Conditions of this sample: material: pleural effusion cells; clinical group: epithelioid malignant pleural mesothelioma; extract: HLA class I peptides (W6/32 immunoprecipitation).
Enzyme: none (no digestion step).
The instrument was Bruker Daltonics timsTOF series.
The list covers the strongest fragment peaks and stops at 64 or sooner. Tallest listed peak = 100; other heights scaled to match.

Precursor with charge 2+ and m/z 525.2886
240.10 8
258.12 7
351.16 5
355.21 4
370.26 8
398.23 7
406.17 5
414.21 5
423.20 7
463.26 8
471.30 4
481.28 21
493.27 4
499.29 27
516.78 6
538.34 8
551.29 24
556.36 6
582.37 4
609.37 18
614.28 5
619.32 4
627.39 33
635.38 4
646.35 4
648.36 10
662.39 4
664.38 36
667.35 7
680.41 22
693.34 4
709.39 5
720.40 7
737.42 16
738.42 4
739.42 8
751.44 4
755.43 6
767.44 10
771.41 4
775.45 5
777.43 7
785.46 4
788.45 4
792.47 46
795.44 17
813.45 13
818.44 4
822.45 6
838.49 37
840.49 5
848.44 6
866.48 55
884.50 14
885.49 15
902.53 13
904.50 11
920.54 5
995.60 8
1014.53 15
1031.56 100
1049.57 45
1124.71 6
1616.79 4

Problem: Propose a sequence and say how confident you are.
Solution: EQKLKWAF
Posterior probability: 99%
Not ruled out: none

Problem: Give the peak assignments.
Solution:
866.48	b7-H2O
792.47	y6
1049.57	prec
664.38	y5
627.39	b5
499.29	b4
551.29	y4
481.28	b4-H2O
609.37	b5-H2O
795.44	b6-H2O
885.49	b7+i
884.50	b7
813.45	b6
240.10	b2-H2O
398.23	b6-H2O(2+)
423.20	y3
258.12	b2
556.36	internal KLKW
516.78	prec-NH3(2+)
775.45	y6-NH3
920.54	y7
785.46	a6

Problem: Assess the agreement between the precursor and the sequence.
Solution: -7.5 ppm, based on a calculated m/z of 525.2926.